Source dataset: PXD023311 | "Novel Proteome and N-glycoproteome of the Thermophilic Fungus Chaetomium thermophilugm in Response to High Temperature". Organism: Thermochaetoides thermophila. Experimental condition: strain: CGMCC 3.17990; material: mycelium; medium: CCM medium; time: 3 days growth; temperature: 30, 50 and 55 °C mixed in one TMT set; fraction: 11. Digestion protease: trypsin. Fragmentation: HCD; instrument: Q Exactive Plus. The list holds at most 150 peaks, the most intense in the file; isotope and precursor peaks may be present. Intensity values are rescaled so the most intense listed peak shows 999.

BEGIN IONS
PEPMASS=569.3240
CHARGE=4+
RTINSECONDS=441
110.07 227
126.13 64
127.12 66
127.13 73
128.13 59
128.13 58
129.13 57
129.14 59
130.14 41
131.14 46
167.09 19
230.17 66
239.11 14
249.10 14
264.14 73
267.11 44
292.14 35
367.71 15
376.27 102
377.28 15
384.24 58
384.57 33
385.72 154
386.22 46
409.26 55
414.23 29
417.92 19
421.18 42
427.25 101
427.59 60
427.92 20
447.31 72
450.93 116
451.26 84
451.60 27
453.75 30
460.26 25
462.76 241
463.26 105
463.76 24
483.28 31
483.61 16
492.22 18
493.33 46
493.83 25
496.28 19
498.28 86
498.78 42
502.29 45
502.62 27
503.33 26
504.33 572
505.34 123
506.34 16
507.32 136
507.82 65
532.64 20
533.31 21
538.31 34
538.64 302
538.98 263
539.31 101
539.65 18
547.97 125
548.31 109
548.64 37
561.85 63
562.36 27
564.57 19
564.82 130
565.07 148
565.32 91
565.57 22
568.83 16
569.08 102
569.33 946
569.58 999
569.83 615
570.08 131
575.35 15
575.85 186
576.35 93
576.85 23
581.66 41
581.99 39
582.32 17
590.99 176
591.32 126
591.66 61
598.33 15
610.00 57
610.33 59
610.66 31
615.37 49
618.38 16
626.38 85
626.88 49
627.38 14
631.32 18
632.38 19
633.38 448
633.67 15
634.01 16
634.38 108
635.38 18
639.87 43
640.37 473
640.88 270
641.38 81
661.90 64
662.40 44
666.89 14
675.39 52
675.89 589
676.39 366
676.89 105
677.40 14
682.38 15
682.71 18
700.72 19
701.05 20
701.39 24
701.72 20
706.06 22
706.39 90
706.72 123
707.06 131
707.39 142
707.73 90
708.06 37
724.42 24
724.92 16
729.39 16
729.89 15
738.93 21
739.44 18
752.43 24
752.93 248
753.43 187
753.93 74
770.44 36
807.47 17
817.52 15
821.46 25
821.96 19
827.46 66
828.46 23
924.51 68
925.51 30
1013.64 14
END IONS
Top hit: [+229.1629]-TEK[+229.1629]PVHEAPGHEGAK[+229.1629]
ID confidence: confident
Other possibilities: nothing close
Chemical formula: C92[13C]12H167N24[15N]3O29 | Calculated monoisotopic mass: 2273.2737 Da | Share of listed intensity explained: 81% | Measured neutral mass: 2273.267 Da | Residues whose order the peaks leave open: T1-E2, P4-V5
Peak assignments: 110.07 Imm-H, 126.13 reporter, 127.12 reporter, 127.13 reporter, 128.13 reporter, 128.13 reporter, 129.13 reporter, 129.14 reporter, 130.14 reporter, 131.14 reporter, 230.17 intact tag, 239.11 int. HE-CO, 249.10 int. HE-H2O, 267.11 int. HE, 292.14 int. PGH, 376.27 y1+, 377.28 y1+ isotope, 384.24 b6+++, 384.57 b6+++ isotope, 385.72 y5++, 386.22 y5++ isotope, 409.26 b3++, 414.23 y6++, 421.18 int. PGHE, 427.25 b7+++, 427.59 b7+++ isotope, 427.92 b7+++ 2nd isotope, 447.31 y2+, 450.93 b8+++, 451.26 b8+++ isotope, 451.60 b8+++ 2nd isotope, 453.75 y7-H2O++, 460.26 b2+, 462.76 y7++, 463.26 y7++ isotope, 463.76 y7++ 2nd isotope, 483.28 b9+++, 483.61 b9+++ isotope, 498.28 y8++, 498.78 y8++ isotope, 502.29 b10+++, 502.62 b10+++ isotope, 504.33 y3+, 505.34 y3+ isotope, 506.34 y3+ 2nd isotope, 507.32 b5++, 507.82 b5++ isotope, 547.97 b11+++, 548.31 b11+++ isotope, 548.64 b11+++ 2nd isotope, 564.82 p-H2O++++, 565.07 p-NH3++++, 565.32 p-NH3++++ isotope, 565.57 p-NH3++++ 2nd isotope, 569.33 p++++, 569.58 p++++ isotope, 569.83 p++++ 2nd isotope, 570.08 p++++ 3rd isotope, 575.85 b6++, 576.35 b6++ isotope, 576.85 b6++ 2nd isotope, 590.99 b12+++, 591.32 b12+++ isotope, 591.66 b12+++ 2nd isotope, 610.00 b13+++, 610.33 b13+++ isotope, 610.66 b13+++ 2nd isotope, 615.37 y4-H2O+, 631.32 y10++, 633.38 y4+, 633.67 b14+++, 634.01 b14+++ isotope, 634.38 y4+ isotope, 635.38 y4+ 2nd isotope, 640.37 b7++, 640.88 b7++ isotope, 641.38 b7++ 2nd isotope, 666.89 b8-H2O++, 675.89 b8++, 676.39 b8++ isotope, 676.89 b8++ 2nd isotope, 677.40 b8++ 3rd isotope, 724.42 b9++, 724.92 b9++ isotope, 729.39 y12++, 729.89 y12++ isotope, 752.43 y5-H2O+, 752.93 b10++, 753.43 b10++ isotope, 753.93 b10++ 2nd isotope, 770.44 y5+, 817.52 b3+, 821.46 b11++, 821.96 b11++ isotope, 827.46 y6+, 828.46 y6+ isotope, 924.51 y7+, 925.51 y7+ isotope, 1013.64 b5+